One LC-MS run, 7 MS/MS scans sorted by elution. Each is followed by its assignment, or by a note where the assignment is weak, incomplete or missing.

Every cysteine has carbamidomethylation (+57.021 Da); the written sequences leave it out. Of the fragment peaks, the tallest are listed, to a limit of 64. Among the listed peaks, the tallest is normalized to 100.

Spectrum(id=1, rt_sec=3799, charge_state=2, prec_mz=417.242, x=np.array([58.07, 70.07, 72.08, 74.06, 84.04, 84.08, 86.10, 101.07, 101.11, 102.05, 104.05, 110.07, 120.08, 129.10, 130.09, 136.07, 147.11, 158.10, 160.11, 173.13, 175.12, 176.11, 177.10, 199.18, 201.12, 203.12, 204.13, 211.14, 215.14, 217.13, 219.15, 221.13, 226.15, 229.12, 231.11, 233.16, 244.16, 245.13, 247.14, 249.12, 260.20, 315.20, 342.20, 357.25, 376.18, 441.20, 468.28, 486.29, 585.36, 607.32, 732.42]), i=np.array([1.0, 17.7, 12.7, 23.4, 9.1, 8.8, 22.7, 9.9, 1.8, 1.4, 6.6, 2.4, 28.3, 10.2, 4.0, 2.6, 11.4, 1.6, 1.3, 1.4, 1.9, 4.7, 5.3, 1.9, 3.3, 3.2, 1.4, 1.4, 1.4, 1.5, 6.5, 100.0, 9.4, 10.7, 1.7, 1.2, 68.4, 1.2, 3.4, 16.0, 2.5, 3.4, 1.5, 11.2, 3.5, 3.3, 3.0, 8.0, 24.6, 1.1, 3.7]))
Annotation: a2 221.13, y2 244.16, immonium F 120.08, y5 585.36, a1 74.06, immonium L/I 86.10, immonium P 70.07, b2 249.12, immonium V 72.08, y1 147.11, y3 357.25, internal VE 229.12, y1-18 129.10, y2-18 226.15, immonium E-18 84.04, immonium K-17 84.08, y4 486.29, internal FV-28 219.15, y1-17 130.09, y6 732.42, internal FVE 376.18, internal FV 247.14, internal VE-28 201.12, y4-18 468.28, immonium K 101.11, b2-18 231.11, internal VEL 342.20, internal LP 211.14, immonium E 102.05
What it could be:
1. TFVELPK	almost certain
Chemical formula: C40H64N8O11
Calculated monoisotopic mass: 832.4695 Da
Order not fixed by the main ion series: none

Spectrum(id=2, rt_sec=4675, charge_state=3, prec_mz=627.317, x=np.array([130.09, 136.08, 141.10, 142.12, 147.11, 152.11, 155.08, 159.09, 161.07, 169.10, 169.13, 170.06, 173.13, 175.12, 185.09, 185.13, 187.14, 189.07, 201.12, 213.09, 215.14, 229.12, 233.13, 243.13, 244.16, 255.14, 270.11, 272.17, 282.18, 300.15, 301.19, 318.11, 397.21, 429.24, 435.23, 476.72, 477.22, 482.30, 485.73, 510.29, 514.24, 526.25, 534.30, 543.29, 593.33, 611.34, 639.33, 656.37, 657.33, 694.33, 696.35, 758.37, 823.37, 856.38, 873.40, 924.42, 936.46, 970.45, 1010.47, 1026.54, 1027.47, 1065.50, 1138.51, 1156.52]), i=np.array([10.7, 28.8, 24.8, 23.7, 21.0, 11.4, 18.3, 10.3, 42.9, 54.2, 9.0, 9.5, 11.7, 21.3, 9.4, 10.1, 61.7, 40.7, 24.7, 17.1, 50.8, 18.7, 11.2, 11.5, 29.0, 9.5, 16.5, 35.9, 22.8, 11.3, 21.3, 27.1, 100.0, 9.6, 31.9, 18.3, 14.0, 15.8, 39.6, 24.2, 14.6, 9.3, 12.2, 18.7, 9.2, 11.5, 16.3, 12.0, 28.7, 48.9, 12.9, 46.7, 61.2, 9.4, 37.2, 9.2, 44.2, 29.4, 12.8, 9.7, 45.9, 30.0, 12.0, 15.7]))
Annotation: internal PAID 397.21, a2 187.14, b2 215.14, y7 758.37, y10 1027.47, y9^2 485.73, y8 873.40, y9 970.45, y2 244.16, y6 657.33, internal PAIDI 510.29, internal PAI 282.18, y3 301.19, y1 147.11, y5 543.29, y9-18^2 476.72, internal GPD 270.11, internal PAIDIE 639.33, y11 1156.52, y10^2 514.24, y9-17^2 477.22, y11-18 1138.51, b6 611.34, internal AID 300.15, y1-17 130.09, y4 429.24, y8-17 856.38, b6-18 593.33
What it could be:
1. LTPAIDIEGPDTNNQGPK	almost certain
Chemical formula: C80H130N22O30
Calculated monoisotopic mass: 1878.9323 Da
Protein's organism: Sparus aurata
Order not fixed by the main ion series: L1-T2, P3-D6

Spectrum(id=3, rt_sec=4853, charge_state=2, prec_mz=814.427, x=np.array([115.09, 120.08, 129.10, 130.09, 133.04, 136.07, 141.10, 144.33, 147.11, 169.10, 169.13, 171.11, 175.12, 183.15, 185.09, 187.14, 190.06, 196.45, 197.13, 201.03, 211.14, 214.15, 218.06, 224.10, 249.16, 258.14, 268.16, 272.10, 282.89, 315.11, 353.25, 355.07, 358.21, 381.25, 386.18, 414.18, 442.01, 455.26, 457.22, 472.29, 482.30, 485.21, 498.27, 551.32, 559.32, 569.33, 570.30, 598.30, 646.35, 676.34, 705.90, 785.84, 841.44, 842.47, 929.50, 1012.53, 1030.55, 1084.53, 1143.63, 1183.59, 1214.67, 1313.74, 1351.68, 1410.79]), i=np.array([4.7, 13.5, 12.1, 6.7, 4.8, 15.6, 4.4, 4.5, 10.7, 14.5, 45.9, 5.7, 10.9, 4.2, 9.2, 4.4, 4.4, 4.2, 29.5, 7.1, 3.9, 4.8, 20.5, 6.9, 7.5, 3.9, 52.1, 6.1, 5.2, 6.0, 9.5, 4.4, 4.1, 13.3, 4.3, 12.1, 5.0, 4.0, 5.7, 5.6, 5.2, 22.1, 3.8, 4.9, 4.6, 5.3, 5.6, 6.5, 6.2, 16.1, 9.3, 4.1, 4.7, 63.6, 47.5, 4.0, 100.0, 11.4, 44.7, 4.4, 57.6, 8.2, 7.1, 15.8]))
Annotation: y12^2 676.34, immonium Y 136.07, y9 1084.53, y1 175.12, a2 249.16, y12 1351.68, y4 482.30, y7 841.44, y10 1183.59
What it could be:
1. LYPAVNEEETPLPR	highly likely
Chemical formula: C73H114N18O24
Calculated monoisotopic mass: 1626.8253 Da
Protein's organism: Sparus aurata
Order not fixed by the main ion series: L1-Y2, P3-A4, N6-E7, E8-T10, P11-P13

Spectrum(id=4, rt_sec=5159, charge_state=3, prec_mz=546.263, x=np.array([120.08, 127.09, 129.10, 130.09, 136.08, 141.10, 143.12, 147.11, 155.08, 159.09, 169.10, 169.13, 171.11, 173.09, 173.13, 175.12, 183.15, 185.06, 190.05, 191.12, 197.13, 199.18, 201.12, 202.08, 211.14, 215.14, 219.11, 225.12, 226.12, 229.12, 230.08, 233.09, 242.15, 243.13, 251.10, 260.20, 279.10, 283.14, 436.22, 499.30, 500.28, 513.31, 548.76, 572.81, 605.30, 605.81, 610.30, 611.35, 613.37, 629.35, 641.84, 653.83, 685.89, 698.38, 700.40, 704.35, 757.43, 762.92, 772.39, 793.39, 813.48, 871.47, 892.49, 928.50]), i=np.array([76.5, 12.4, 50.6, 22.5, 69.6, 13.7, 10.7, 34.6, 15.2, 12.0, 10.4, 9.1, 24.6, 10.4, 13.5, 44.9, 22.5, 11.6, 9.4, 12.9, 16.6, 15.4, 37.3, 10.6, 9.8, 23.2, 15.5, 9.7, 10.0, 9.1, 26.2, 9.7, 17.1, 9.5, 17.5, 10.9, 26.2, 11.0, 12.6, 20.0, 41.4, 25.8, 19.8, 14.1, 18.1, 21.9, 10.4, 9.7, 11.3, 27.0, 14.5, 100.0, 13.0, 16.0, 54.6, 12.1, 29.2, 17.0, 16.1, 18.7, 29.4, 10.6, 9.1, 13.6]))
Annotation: y10^2 653.83, immonium F 120.08, y1 175.12, internal RLET 500.28, b2 230.08, y9^2+i 605.81, y8^2 548.76, y9^2 605.30, y10^3 436.22, y11^2 704.35, a2 202.08
What it could be:
1. DNTPLCDRLETFR	highly likely
Chemical formula: C68H109N21O24S
Calculated monoisotopic mass: 1635.7675 Da
Protein's organism: Sparus aurata
Order not fixed by the main ion series: D1-N2, C6-F12

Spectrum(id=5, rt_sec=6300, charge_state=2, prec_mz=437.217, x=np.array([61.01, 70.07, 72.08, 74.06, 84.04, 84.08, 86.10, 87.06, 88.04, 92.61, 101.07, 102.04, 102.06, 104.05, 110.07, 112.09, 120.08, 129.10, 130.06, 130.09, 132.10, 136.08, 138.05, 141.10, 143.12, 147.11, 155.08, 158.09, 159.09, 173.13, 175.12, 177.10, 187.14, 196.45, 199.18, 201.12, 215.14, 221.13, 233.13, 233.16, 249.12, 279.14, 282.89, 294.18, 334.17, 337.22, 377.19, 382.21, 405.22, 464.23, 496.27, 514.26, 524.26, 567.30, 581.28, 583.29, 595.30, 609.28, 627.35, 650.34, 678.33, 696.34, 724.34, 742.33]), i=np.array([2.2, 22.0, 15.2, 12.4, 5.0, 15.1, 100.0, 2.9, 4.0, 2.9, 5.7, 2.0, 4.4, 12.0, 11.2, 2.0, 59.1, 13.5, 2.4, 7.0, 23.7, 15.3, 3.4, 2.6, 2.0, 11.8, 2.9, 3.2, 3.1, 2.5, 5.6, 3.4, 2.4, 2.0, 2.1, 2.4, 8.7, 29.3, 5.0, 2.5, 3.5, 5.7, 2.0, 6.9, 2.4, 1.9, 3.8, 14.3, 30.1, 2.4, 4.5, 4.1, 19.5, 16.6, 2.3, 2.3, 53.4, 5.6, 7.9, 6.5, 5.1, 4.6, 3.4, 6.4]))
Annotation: immonium L/I 86.10, b5 595.30, precursor-64^2 405.22, y1 132.10, a5 567.30, immonium T 74.06, immonium M 104.05, immonium H 110.07, y2-64 215.14, b6 742.33, y2 279.14, b6-64 678.33, immonium E-18 84.04, immonium E 102.06, immonium R-17 112.09
What it could be:
1. RAHTEM(ox)I	about even

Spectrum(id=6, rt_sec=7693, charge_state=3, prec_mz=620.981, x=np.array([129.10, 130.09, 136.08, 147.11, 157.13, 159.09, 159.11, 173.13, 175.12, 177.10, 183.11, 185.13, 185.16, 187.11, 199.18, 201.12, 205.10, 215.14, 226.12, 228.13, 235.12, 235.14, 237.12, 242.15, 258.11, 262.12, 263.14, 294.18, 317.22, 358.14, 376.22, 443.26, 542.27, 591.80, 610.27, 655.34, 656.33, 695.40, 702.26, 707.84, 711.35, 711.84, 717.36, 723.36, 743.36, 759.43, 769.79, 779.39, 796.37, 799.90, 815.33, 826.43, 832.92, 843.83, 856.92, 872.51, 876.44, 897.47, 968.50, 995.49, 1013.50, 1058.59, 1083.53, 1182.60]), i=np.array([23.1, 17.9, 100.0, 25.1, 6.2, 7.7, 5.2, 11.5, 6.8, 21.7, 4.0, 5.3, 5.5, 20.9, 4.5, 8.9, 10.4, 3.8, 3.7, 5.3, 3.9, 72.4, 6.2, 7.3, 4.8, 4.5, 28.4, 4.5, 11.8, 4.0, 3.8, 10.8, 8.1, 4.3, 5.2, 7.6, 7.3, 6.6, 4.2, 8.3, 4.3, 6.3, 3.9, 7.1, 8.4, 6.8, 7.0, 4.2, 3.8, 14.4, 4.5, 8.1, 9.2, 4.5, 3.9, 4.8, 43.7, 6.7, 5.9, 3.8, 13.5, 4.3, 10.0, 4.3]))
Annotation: immonium Y 136.08, a2 235.14, y8 876.44, b2 263.14, y1 147.11, y1-18 129.10, y1-17 130.09, y15^2 799.90, y9 1013.50, y3 317.22, y14^2 743.36, y13^2 707.84, internal LAG 242.15, internal LA-28 157.13, internal LA 185.13, y3^2 159.11, y7 779.39, internal HP 235.12, b3 376.22, y9-18 995.49
What it could be:
1. YVLAGMNVHPAEFDGLK	almost certain
Chemical formula: C85H129N21O24S
Calculated monoisotopic mass: 1859.9240 Da
Protein's organism: Sparus aurata
Order not fixed by the main ion series: Y1-V2, G5-V8, A11-D14, G15-L16
Probably co-isolated: GFGFVTYSSVQEVDAAMSARPHK [z=4] - b2 205.10, b3 262.12, y7 826.43, y8 897.47, y9 968.50, y10 1083.53, y11 1182.60

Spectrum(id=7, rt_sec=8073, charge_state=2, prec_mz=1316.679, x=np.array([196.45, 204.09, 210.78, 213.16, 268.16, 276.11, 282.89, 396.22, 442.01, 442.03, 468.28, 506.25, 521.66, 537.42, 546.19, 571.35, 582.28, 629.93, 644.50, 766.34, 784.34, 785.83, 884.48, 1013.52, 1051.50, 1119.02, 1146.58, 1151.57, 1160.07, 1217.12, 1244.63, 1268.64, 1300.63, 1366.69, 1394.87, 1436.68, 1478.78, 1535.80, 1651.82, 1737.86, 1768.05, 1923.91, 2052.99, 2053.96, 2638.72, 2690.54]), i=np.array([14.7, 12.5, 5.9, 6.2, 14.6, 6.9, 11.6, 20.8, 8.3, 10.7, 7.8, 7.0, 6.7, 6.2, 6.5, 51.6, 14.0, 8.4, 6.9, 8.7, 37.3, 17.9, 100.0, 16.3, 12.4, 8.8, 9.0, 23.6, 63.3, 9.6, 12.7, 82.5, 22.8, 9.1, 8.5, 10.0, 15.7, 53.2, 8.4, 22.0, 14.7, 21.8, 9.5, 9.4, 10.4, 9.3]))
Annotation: y8 884.48, y12 1268.64, y23^2 1160.07, y15 1535.80, y5 571.35, y23-17^2 1151.57, y17 1737.86, y19 1923.91, internal PGLQ 396.22, y9 1013.52, y14 1478.78, internal IPG 268.16, internal PGLQGE 582.28, b5 468.28, internal LV 213.16
What it could be:
1. LSIPGLQGESDGPLPSAEPSEPSLVR	highly likely
Chemical formula: C114H186N30O41
Calculated monoisotopic mass: 2631.3392 Da
Protein's organism: Sparus aurata
Order not fixed by the main ion series: L1-I3, P4-G5, L6-Q7, G8-E9, S10-D11, P13-L14, P15-A17, P19-E21, P22-R26

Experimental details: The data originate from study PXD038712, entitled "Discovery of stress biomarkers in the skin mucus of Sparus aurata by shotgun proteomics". Taxon: Sparus aurata. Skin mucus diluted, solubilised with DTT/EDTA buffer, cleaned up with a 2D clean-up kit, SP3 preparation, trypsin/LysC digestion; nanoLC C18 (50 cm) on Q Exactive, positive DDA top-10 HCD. Conditions of this sample: material: skin mucus; treatment: repeated net-handling. Digested with trypsin. Spectrometer: Q Exactive.